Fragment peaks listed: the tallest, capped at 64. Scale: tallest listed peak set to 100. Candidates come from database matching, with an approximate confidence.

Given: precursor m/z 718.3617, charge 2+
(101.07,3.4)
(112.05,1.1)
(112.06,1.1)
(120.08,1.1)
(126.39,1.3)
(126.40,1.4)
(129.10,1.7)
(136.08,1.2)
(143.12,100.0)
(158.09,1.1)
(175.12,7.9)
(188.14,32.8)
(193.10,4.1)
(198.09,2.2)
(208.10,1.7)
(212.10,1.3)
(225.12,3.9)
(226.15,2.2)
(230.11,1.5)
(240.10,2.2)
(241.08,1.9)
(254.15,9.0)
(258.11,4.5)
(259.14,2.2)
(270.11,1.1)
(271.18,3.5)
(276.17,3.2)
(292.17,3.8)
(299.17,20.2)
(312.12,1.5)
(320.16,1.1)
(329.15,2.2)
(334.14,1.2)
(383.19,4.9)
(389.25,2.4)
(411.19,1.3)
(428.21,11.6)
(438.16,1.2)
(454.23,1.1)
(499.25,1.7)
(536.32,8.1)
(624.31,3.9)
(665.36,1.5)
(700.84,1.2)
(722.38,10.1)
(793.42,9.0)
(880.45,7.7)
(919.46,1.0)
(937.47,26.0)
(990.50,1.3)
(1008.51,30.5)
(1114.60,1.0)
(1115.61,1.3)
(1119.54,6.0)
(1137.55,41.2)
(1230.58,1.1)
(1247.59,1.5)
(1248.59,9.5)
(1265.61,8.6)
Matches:
* [Carbamidomethyl]-LQEAGSAGEFLTR (confidence 75%)
Assignments:
a1 143.12
y11 1137.55
y10 1008.51
y9 937.47
b2 299.17
b3 428.21
y6 722.38
y12-NH3 1248.59
y7 793.42
y12 1265.61
y4 536.32
y1 175.12
y8 880.45
y11-H2O 1119.54
internal QE 258.11
y12-H2O++ 624.31
a2 271.18
Q immonium 101.07
y2 276.17
y3 389.25
internal QEA 329.15
y2-NH3 259.14
internal QE-H2O 240.10
b4 499.25
internal QE-CO 230.11
y5 665.36
b3-NH3 411.19
y10-H2O 990.50
internal GEF 334.14
F immonium 120.08
y1-NH3 158.09
y9-H2O 919.46

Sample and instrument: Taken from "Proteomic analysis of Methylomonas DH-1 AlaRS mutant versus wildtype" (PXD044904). In terms of species, the sample is from Methylomonas sp. Experimental condition: strain: DH-1; material: cells; medium: nitrate mineral salts medium with 20% methane. Enzyme used for proteolysis: trypsin. Fragment spectra were generated by HCD and measured on Q Exactive Plus.